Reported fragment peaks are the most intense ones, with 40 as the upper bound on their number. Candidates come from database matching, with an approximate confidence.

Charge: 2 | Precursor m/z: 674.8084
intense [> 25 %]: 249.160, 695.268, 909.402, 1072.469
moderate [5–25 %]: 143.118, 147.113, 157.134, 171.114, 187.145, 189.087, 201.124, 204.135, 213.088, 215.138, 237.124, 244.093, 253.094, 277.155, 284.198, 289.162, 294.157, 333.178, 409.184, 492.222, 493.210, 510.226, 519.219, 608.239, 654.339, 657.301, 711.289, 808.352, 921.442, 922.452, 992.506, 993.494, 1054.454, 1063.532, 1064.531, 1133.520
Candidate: YIYTLSDC(cam)ADK
P(correct): 99%
Other possibilities: n/a
Formula: C59H89N13O21S; Mass error: +0.4 ppm; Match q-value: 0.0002; Precursor neutral mass: 1347.602 Da; Order not shown by the fragments: Y1-I2, A9-D10
Peak labels: 147.113 -> y1 | 187.145 -> TL-CO internal | 201.124 -> LS internal | 215.138 -> TL internal | 249.160 -> a2 | 277.155 -> b2 | 333.178 -> y3 | 493.210 -> y4 | 608.239 -> y5 | 695.268 -> y6 | 808.352 -> y7 | 909.402 -> y8 | 1054.454 -> y9-H2O | 1072.469 -> y9

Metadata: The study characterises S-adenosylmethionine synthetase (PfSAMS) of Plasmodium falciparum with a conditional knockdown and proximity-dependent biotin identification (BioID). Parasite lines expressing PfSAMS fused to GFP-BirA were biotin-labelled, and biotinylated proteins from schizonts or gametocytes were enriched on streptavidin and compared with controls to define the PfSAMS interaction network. Sample details: organism: Plasmodium falciparum; strain: NF54; extract: streptavidin pull-down of biotinylated proteins; method: nanoLC-MS/MS Orbitrap Exploris 480 DDA positive mode. Cleaved with trypsin. Dissociation method: HCD.